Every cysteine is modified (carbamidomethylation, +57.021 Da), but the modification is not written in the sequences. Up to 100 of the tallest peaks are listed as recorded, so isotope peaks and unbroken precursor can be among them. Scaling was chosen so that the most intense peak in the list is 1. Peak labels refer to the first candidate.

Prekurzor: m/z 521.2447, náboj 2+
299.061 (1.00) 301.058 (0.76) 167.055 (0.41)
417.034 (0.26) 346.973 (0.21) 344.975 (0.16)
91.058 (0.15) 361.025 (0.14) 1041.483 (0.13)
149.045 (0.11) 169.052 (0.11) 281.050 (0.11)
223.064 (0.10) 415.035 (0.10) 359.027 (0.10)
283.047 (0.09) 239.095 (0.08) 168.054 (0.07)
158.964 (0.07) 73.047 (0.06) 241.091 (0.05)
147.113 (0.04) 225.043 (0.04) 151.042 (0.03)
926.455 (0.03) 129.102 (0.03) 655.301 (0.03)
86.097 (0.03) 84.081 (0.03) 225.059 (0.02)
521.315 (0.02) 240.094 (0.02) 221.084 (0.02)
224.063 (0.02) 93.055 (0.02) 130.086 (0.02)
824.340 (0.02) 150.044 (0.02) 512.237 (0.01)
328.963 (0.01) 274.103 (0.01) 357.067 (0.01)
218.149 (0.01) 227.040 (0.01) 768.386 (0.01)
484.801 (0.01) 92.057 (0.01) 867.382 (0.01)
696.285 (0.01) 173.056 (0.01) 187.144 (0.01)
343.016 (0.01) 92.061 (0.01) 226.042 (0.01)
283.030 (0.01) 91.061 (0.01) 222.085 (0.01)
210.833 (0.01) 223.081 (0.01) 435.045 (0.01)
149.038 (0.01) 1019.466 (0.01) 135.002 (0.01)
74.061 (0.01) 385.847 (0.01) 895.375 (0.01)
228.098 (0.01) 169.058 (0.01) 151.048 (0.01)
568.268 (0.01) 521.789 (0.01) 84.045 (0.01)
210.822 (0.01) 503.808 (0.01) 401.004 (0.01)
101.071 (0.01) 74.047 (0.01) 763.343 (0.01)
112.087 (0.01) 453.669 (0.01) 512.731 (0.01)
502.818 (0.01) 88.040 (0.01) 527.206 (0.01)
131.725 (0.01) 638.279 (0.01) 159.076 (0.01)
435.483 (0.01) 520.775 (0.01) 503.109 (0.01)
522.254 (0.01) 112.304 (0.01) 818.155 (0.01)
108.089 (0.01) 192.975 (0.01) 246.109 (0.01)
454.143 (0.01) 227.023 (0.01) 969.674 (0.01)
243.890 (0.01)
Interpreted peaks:
y1 +K 147.113
y2 +A 218.149
y5 +AE[+21.9819]Q 568.268
y6 +S 655.301
y7 +L 768.386
y9 +GT 926.455
b2 +DG 173.056
b3 +T 274.103
b7 696.285
b8 +Q 824.340
b9 +A 895.375
y1-H2O 129.102
y1-NH3 130.086
y6-NH3 638.279
a1 88.040
a3 246.109
a9 867.382
prec-H2O^2+ 512.237
prec-NH3^2+ 512.731
prec 1041.483
imm T 74.061
imm Q-NH3 84.045
imm K-NH3 84.081
imm L/I 86.097
imm Q 101.071
Sequence: DGTLSAEQAK and a sodium ion in place of a proton (+21.982 Da), position not fixed by the fragments, probability 40%

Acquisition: The sample is from Nitrososphaera viennensis EN76. The peptides result from digestion with trypsin. Note that the instrument was Q Exactive HF. Multiply charged fragments may be listed at their singly charged m/z, since the data were charge-deconvoluted.